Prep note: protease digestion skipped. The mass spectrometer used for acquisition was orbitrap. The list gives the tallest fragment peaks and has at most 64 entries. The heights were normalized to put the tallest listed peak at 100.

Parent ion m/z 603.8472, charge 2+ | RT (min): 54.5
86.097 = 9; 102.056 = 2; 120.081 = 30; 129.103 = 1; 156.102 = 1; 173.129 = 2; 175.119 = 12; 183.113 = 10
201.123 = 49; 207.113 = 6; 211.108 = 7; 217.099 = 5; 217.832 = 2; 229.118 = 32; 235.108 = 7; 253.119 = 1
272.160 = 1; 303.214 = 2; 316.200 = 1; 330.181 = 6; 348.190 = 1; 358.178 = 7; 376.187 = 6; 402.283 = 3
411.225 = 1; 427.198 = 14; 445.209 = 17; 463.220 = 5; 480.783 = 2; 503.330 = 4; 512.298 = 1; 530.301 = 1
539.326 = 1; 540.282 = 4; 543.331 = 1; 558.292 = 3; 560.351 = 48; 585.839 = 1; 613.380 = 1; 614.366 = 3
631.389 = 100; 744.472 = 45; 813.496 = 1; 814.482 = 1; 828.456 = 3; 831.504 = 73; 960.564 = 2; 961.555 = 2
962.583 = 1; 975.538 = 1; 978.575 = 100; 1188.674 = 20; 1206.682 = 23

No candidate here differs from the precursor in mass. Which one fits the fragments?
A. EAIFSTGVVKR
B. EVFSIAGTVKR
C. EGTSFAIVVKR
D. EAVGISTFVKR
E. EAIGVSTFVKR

Selected: B, EVFSIAGTVKR. Matching the b and y ions to the spectrum gives 4 for A, 14 for B, 4 for C, 4 for D and 4 for E.

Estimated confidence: 99%
Peak assignments: 175.119 [y1 +R], 303.214 [y2 +K], 402.283 [y3 +V], 503.330 [y4 +T], 560.351 [y5 +G], 631.389 [y6 +A], 316.200 [y6^2], 744.472 [y7 +I], 831.504 [y8 +S], 978.575 [y9 +F], 539.326 [y10^2 +V], 229.118 [b2 +EV], 376.187 [b3 +F], 463.220 [b4 +S], 543.331 [y5-NH3], 613.380 [y6-H2O], 614.366 [y6-NH3], 813.496 [y8-H2O], 814.482 [y8-NH3], 960.564 [y9-H2O], 961.555 [y9-NH3], 480.783 [y9-H2O^2], 211.108 [b2-H2O], 358.178 [b3-H2O], 445.209 [b4-H2O], 558.292 [b5-H2O], 102.056 [a1], 201.123 [a2], 348.190 [a3], 1206.682 [precursor], 207.113 [internal-FS-CO], 217.099 [internal-FS-H2O], 235.108 [internal-FS], 272.160 [internal-SIA], 86.097 [immonium L/I], 120.081 [immonium F]